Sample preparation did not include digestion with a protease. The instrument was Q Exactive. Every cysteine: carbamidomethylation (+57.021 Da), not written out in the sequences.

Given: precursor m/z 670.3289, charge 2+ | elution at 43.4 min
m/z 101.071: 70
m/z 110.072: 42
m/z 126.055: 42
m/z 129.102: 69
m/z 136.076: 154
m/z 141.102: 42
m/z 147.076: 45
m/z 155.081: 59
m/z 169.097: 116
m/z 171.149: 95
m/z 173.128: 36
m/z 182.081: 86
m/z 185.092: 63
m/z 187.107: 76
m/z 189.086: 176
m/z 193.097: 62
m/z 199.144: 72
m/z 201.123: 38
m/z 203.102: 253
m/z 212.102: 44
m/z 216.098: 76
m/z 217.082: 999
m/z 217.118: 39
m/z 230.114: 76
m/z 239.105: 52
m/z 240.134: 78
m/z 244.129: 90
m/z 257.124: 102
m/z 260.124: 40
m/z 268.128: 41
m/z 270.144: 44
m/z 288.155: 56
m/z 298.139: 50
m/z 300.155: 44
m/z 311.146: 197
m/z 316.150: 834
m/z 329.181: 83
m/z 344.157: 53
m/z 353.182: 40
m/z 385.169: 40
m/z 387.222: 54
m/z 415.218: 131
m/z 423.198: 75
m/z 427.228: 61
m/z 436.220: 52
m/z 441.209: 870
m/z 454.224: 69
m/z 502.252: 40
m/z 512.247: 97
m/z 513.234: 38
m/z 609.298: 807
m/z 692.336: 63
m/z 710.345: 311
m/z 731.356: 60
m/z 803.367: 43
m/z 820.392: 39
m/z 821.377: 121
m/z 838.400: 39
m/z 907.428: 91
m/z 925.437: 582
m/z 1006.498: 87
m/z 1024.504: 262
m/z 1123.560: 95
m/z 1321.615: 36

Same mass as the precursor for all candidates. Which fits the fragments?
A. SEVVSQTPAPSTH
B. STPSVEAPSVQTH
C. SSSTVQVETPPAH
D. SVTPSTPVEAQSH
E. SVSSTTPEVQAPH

Candidate A: SEVVSQTPAPSTH.

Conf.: 0.99
Peak labels:
217.082: b(2)+
441.209: y(4)+
316.150: b(3)+
609.298: y(6)+
925.437: y(9)+
710.345: y(7)+
1024.504: y(10)+
189.086: a(2)+
415.218: b(4)+
821.377: y(8)-NH3+
169.097: int PA
257.124: y(2)+
512.247: y(5)+
171.149: int VV-CO
907.428: y(9)-H2O+
1006.498: y(10)-H2O+
216.098: int SQ
187.107: int VS
230.114: int QT
423.198: y(4)-H2O+
199.144: int VV
101.071: imm Q
185.092: int PS
692.336: y(7)-H2O+
731.356: b(7)+
288.155: a(3)+
387.222: a(4)+
344.157: y(3)+
298.139: b(3)-H2O+
270.144: int TPA
212.102: int QT-H2O
110.072: imm H
141.102: int PA-CO
353.182: int PAPS
502.252: b(5)+
838.400: y(8)+
820.392: y(8)-H2O+